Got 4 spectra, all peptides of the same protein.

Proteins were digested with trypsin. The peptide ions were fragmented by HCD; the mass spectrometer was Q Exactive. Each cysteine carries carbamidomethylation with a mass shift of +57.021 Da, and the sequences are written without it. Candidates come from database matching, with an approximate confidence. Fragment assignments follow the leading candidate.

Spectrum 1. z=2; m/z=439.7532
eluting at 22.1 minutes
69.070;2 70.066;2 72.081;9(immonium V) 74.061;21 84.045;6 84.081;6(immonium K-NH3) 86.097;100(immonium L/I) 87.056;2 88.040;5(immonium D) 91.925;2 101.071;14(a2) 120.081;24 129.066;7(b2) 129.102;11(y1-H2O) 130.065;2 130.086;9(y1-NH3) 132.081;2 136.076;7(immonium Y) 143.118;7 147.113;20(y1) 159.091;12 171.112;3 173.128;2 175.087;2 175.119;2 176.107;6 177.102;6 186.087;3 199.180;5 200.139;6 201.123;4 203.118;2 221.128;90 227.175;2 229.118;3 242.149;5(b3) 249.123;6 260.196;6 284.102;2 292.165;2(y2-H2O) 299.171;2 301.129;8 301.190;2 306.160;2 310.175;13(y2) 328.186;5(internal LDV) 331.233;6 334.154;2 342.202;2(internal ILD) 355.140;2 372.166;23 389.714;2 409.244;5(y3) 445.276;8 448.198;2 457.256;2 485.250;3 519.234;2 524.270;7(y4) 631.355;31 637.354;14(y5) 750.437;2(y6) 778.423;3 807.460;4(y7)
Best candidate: AGILDVYK
Certainty: confident
Apparently also in the isolation window: TFWNAIK, 2+, precursor 440.24. Ions: 249.123 = b2; 260.196 = y2; 331.233 = y3; 445.276 = y4; 631.355 = y5; 778.423 = y6

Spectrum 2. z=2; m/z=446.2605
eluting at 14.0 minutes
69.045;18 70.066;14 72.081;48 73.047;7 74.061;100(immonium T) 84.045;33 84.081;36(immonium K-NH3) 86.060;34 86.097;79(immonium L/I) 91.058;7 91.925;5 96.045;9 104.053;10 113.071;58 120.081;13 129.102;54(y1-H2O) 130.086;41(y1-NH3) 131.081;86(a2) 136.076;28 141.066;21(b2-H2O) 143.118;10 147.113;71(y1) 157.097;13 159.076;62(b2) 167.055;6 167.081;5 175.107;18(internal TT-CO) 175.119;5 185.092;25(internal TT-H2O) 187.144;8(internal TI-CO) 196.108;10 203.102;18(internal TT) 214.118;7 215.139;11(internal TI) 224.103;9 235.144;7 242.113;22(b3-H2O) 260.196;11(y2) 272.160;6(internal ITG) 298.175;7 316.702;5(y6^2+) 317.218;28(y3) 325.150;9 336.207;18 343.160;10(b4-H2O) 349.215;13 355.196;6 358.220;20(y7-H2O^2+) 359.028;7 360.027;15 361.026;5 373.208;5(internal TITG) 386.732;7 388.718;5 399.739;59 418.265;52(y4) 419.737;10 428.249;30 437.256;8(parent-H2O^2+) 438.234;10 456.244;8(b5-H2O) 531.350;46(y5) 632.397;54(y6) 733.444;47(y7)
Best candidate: GTTTITGLK
Certainty: confident

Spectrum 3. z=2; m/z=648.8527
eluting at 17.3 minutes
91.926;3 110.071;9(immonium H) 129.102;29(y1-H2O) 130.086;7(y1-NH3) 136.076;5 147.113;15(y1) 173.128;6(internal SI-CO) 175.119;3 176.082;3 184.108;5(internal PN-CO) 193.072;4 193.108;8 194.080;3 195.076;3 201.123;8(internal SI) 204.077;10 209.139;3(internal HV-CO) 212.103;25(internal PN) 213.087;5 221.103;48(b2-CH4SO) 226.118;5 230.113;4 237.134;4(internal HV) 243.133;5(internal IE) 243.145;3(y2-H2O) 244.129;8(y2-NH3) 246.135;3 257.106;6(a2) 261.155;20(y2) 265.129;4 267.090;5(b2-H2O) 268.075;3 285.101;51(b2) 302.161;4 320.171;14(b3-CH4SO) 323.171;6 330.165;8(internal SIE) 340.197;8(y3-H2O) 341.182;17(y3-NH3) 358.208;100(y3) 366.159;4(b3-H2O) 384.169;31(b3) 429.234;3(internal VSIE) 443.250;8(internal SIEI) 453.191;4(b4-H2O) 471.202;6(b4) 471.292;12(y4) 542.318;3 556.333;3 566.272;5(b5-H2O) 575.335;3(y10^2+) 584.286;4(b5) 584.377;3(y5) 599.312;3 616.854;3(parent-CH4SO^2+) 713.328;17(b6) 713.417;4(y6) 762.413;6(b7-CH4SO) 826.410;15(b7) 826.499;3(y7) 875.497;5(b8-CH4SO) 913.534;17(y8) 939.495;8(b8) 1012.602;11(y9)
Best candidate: M[Oxidation]HVSIEILPNK
Certainty: confident

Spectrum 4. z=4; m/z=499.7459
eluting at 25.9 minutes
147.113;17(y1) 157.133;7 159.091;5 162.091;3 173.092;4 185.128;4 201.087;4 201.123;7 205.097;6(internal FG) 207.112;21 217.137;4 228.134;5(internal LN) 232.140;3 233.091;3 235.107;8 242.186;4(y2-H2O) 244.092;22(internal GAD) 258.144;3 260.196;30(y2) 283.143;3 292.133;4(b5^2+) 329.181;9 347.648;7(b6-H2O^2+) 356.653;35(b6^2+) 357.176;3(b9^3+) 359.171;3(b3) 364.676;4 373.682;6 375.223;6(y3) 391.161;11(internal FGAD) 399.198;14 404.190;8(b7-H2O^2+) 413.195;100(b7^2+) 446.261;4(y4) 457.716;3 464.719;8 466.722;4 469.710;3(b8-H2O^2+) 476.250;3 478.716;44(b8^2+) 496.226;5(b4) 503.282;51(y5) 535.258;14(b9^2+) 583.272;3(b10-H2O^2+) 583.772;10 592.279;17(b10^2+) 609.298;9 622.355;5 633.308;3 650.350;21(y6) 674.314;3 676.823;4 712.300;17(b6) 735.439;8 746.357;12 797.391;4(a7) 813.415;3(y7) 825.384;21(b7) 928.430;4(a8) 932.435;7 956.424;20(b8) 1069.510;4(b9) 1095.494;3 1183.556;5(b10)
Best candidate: SRDHSELMLNYFGADIK
Certainty: confident

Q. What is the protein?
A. 3-phosphoshikimate 1-carboxyvinyltransferase (aroA, A3DGD9, Acetivibrio thermocellus).

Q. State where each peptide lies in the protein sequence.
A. MHVSIEILPNK (57-67), SRDHSELMLNYFGADIK (190-206), AGILDVYK (261-268), GTTTITGLK (326-334).

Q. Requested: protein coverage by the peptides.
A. Coverage: 45 of 423 residues, 11%.